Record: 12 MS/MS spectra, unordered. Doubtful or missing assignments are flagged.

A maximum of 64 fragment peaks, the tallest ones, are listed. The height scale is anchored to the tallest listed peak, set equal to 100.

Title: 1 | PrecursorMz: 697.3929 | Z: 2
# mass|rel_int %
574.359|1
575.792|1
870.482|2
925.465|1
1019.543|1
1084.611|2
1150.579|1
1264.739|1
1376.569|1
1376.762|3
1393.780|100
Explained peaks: y(10)+ 1264.74 | b(8)+ 870.48 | b(9)+ +K[hydroxyisobutyryl] 1084.61 | p+ 1393.78
Match: ERPGGFLLK[hydroxyisobutyryl]YK [0.40]

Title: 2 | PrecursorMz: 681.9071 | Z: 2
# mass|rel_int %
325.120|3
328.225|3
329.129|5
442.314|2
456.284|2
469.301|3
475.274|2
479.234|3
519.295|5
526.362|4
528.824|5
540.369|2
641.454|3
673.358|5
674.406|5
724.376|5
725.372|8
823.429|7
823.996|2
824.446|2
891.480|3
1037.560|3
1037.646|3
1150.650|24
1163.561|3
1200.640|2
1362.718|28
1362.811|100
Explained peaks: y(6)+ 724.38 | y(7)+ +V 823.43 | y(8)+ +K[hydroxyisobutyryl] 1037.56 | y(8)++ 519.30 | y(9)+ +L 1150.65 | b(4)+ 540.37 | y(4)-NH3+ 479.23
Match: VILK[hydroxyisobutyryl]VLDPSHR [0.40]

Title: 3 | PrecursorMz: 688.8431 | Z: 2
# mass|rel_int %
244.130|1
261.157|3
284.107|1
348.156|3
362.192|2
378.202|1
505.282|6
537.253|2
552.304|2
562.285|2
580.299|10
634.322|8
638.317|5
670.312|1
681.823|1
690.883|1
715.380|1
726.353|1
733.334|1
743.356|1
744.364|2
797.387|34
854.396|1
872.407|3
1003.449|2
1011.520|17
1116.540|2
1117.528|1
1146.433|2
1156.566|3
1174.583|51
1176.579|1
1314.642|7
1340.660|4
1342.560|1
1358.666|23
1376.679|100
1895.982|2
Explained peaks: y(2)+ +NK 261.16 | y(4)+ +MI 505.28 | y(5)+ +E 634.32 | y(6)+ +Y 797.39 | y(7)+ +K[hydroxyisobutyryl] 1011.52 | y(8)+ +Y 1174.58 | y(9)++ +T 638.32 | b(4)+ 580.30 | b(5)+ +Y 743.36 | b(6)+ +E 872.41 | b(7)+ +M 1003.45 | b(8)+ +I 1116.54 | y(2)-NH3+ 244.13 | y(8)-H2O+ 1156.57 | b(3)-H2O+ 348.16 | b(4)-H2O+ 562.29 | b(6)-H2O+ 854.40 | a(4)+ 552.30 | p+ 1376.68 | int. YK[hydroxyisobutyryl] 378.20 | int. YK[hydroxyisobutyryl]YE 670.31
Match: TTYK[hydroxyisobutyryl]YEMINK [0.90]

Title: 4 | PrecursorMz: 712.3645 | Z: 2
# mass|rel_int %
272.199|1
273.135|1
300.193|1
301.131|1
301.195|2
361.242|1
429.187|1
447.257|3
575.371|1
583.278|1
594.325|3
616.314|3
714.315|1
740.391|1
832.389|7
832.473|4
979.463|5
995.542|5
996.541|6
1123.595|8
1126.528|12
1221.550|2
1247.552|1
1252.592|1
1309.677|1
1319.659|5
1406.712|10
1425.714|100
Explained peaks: y(2)+ +K[hydroxyisobutyryl]K 361.24 | y(4)+ +TI 575.37 | y(6)+ +QE 832.47 | y(7)+ +Y 995.54 | y(8)+ +Q 1123.60 | y(9)+ +W 1309.68 | b(2)+ +NW 301.13 | b(3)+ +Q 429.19 | a(2)+ 273.14 | y(7)+ isotope 996.54
Match: NWQYQETIK[hydroxyisobutyryl]K [0.35]

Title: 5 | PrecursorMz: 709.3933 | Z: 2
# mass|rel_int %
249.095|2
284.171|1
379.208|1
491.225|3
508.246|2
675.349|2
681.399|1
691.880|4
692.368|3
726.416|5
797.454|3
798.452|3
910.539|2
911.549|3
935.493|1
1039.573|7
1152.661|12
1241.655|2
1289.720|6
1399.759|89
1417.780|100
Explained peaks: y(2)+ +HK 284.17 | y(5)+ +LEK[Lactyl] 726.42 | y(6)+ +A 797.45 | y(7)+ +L 910.54 | y(8)+ +E 1039.57 | y(9)+ +I 1152.66 | y(10)+ +H 1289.72 | b(3)+ +QHI 379.21 | b(4)+ +E 508.25 | b(6)+ +LA 692.37 | b(2)-NH3+ 249.10 | b(4)-NH3+ 491.23 | b(6)-NH3+ 675.35 | p+ 1417.78
Match: QHIELALEK[Lactyl]HK [0.85]

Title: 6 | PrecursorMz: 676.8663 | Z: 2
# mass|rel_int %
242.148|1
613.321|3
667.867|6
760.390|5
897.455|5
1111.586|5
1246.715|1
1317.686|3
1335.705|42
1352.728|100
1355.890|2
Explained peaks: y(5)+ 613.32 | y(6)+ +F 760.39 | y(7)+ +H 897.46 | y(8)+ +K[hydroxyisobutyryl] 1111.59 | b(2)+ +QI 242.15 | p-H2O++ 667.87 | p+ 1352.73
Match: QIK[hydroxyisobutyryl]HFGMLHR [0.40]

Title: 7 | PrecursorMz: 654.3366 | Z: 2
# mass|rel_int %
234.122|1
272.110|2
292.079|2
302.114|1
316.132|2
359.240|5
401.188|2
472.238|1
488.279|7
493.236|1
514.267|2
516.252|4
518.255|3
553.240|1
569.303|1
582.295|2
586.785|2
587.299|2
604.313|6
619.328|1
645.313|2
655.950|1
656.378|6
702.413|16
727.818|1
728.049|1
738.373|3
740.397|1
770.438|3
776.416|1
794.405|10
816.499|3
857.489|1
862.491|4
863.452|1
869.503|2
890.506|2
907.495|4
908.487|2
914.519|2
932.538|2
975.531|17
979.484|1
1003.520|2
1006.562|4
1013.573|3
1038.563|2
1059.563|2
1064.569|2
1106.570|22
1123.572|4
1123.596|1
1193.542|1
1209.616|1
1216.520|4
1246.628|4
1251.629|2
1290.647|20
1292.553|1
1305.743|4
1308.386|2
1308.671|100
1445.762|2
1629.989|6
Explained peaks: y(4)+ 493.24 | y(6)+ +SK[hydroxyisobutyryl] 794.41 | y(7)+ +I 907.50 | y(8)+ +V 1006.56 | b(2)+ +WD 302.11 | b(3)+ +V 401.19 | b(4)+ +I 514.27
Match: WDVISK[hydroxyisobutyryl]SQMK [0.35]

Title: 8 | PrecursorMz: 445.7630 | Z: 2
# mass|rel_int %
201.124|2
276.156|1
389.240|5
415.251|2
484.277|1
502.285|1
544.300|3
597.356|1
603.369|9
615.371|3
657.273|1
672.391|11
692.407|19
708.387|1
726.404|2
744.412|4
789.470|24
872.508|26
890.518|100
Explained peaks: y(2)+ +EK 276.16 | y(3)+ +L 389.24 | y(4)+ +K[hydroxyisobutyryl] 603.37 | y(6)+ +VS 789.47 | b(2)+ +TV 201.12 | b(4)+ +SK[hydroxyisobutyryl] 502.29 | b(5)+ +L 615.37 | b(6)+ +E 744.41 | y(5)-H2O+ 672.39 | b(4)-H2O+ 484.28 | b(5)-H2O+ 597.36 | b(6)-H2O+ 726.40 | p+ 890.52 | int. SK[hydroxyisobutyryl]LE 544.30
Match: TVSK[hydroxyisobutyryl]LEK [0.90]

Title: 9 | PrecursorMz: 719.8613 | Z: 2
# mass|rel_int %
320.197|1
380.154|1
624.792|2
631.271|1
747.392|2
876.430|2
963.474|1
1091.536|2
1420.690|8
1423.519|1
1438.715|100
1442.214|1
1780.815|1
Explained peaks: y(8)+ 747.39 | y(9)+ +E 876.43 | y(10)+ +S 963.47 | y(11)+ +Q 1091.54 | a(2)+ 320.20 | p+ 1438.72
Match: K[Lactyl]FQSEQAAGSVSK [0.40]

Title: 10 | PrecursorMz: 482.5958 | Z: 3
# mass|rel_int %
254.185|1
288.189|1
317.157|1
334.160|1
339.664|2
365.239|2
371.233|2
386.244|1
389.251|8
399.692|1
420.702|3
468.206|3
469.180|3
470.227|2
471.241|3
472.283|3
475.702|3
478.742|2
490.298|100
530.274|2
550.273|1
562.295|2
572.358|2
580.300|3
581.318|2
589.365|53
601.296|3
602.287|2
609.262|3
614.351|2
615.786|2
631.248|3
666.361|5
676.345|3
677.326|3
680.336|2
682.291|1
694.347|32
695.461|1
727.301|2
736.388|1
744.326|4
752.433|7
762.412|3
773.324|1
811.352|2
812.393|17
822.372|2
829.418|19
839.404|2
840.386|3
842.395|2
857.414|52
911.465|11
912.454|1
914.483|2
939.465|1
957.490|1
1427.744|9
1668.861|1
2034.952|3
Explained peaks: y(2)+ +K[hydroxyisobutyryl]R 389.25 | y(3)+ +T 490.30 | y(4)+ +V 589.37 | y(5)+ +Y 752.43 | b(5)+ 580.30 | b(6)+ +N 694.35 | b(7)+ +Y 857.41 | b(8)++ +V 478.74 | y(3)-H2O+ 472.28 | y(9)-H2O++ 601.30 | b(5)-H2O+ 562.30 | b(6)-H2O+ 676.35 | b(6)-NH3+ 677.33 | b(7)-H2O+ 839.40 | b(7)-NH3+ 840.39 | b(7)-NH3++ 420.70 | b(8)-NH3+ 939.47 | b(8)-NH3++ 470.23 | a(7)+ 829.42
Match: LLHSENYVTK[hydroxyisobutyryl]R [0.90]

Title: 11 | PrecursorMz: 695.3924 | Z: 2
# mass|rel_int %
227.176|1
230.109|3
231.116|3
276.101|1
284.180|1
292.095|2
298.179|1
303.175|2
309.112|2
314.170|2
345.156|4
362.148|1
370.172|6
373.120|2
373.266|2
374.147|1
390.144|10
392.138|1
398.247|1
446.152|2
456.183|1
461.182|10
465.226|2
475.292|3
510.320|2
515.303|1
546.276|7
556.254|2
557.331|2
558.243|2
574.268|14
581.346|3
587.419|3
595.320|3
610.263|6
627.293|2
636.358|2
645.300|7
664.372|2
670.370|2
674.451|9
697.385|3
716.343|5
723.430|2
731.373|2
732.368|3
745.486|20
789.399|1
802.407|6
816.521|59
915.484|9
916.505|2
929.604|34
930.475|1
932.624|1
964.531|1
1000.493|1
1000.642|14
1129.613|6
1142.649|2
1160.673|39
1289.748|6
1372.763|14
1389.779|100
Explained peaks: y(4)+ 587.42 | y(5)+ +S 674.45 | y(6)+ +A 745.49 | y(7)+ +A 816.52 | y(8)+ +L 929.60 | y(9)+ +A 1000.64 | y(10)+ +C[Carbamidomethyl] 1160.67 | b(3)+ +TQC[Carbamidomethyl] 390.14 | b(4)+ +A 461.18 | b(5)+ +L 574.27 | b(6)+ +A 645.30 | b(7)+ +A 716.34 | y(10)-H2O+ 1142.65 | y(11)-NH3++ 636.36 | b(3)-NH3+ 373.12 | b(5)-H2O+ 556.25 | b(6)-H2O+ 627.29 | b(9)-NH3+ 1000.49 | a(3)+ 362.15 | p+ 1389.78 | int. LL 227.18
Match: TQC[Carbamidomethyl]ALAASK[hydroxyisobutyryl]LLK [0.85]

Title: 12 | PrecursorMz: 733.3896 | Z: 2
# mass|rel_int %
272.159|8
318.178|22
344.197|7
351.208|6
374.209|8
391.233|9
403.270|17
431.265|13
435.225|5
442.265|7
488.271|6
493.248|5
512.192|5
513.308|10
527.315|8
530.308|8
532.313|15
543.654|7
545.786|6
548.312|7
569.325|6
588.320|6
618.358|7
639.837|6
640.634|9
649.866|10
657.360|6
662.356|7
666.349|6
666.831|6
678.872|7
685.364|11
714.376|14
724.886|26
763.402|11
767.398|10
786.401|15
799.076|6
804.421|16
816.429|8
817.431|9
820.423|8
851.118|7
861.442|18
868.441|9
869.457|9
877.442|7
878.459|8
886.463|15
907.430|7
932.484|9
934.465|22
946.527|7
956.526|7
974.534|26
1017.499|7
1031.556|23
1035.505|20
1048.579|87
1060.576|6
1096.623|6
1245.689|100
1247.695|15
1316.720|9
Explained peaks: y(3)+ +K[hydroxyisobutyryl]AM 435.23 | y(6)+ +GLG 662.36 | y(7)+ +T 763.40 | y(8)+ +G 820.42 | y(9)+ +G 877.44 | y(10)+ +G 934.47 | y(11)+ +T 1035.51 | b(3)+ +VAF 318.18 | b(4)+ +I 431.27 | b(5)+ +T 532.31 | b(9)+ 804.42 | b(10)+ +G 861.44 | b(11)+ +L 974.53 | b(12)+ +G 1031.56 | b(13)+ +K[hydroxyisobutyryl] 1245.69 | b(14)+ +A 1316.72 | y(11)-H2O+ 1017.50 | b(8)-H2O+ 685.36 | b(9)-H2O+ 786.40 | b(11)-H2O+ 956.53 | b(14)-H2O++ 649.87 | a(4)+ 403.27 | p-NH3++ 724.89 | int. GK[hydroxyisobutyryl] 272.16 | int. GLGK[hydroxyisobutyryl] 442.27
Match: VAFITGGGTGLGK[hydroxyisobutyryl]AM [0.90]

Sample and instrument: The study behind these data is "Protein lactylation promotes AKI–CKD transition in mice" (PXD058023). The sample under study is from Mus musculus. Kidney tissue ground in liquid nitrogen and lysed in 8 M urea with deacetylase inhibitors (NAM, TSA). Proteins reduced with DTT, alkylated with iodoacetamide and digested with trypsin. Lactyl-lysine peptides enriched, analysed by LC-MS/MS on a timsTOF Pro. The peptides come from proteins digested with trypsin. Spectrometer: timsTOF Pro. The peak lists were processed by MaxQuant, which moves fragments of known charge to their 1+ m/z.